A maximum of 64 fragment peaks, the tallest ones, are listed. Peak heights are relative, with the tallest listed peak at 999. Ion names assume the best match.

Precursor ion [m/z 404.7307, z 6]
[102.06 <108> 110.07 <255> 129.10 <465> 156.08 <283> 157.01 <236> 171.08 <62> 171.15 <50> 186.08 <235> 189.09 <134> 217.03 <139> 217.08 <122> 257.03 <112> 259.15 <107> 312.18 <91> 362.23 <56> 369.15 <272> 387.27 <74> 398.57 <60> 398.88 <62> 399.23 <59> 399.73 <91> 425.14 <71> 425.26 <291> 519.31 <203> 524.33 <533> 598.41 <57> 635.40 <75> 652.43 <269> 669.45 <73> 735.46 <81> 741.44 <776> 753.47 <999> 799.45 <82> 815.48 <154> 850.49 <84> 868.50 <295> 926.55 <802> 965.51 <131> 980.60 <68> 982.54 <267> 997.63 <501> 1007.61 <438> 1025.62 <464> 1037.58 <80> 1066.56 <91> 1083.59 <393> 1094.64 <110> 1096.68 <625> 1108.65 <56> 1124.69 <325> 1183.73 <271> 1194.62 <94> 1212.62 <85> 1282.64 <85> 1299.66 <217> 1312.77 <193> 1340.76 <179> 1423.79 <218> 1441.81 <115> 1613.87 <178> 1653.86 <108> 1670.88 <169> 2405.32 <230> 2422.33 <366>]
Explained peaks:
| m/z | ion |
|---|---|
| 102.06 | imm(E) |
| 110.07 | imm(H) |
| 156.08 | y_1 |
| 189.09 | int(SE-CO) |
| 217.08 | int(SE) |
| 312.18 | y_2 |
| 399.73 | b_7++ |
| 425.26 | y_3 |
| 524.33 | y_4 |
| 635.40 | y_5-NH3 |
| 652.43 | y_5 |
| 735.46 | y_6-H2O |
| 741.44 | b_6 |
| 753.47 | y_6 |
| 850.49 | y_7-H2O |
| 868.50 | y_7 |
| 926.55 | b_8 |
| 965.51 | y_8-NH3 |
| 982.54 | y_8 |
| 997.63 | a_9 |
| 1007.61 | b_9-H2O |
| 1025.62 | b_9 |
| 1066.56 | y_9-NH3 |
| 1083.59 | y_9 |
| 1124.69 | b_10 |
| 1194.62 | y_10-H2O |
| 1212.62 | y_10 |
| 1282.64 | y_11-NH3 |
| 1299.66 | y_11 |
| 1312.77 | a_12 |
| 1340.76 | b_12 |
| 1423.79 | b_13-H2O |
| 1441.81 | b_13 |
| 1653.86 | b_15-NH3 |
| 1670.88 | b_15 |
Proposed sequence: TRRIVDGKVVSETNDTKVLRH (almost certain)
Formula: C102H179N35O33; Theoretical neutral mass: 2422.3405 Da; Mass error: +0.0 ppm; Cleavages seen: 15 of 20; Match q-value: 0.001; Protein: Keratin, type I cytoskeletal 18 (KRT18, P05783); Position in protein: 410-430; Organism: Homo sapiens

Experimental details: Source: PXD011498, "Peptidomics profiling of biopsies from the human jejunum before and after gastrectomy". This sample is of Homo sapiens origin. No protease step here; the peptides were measured undigested. The mass spectrometer was Q Exactive.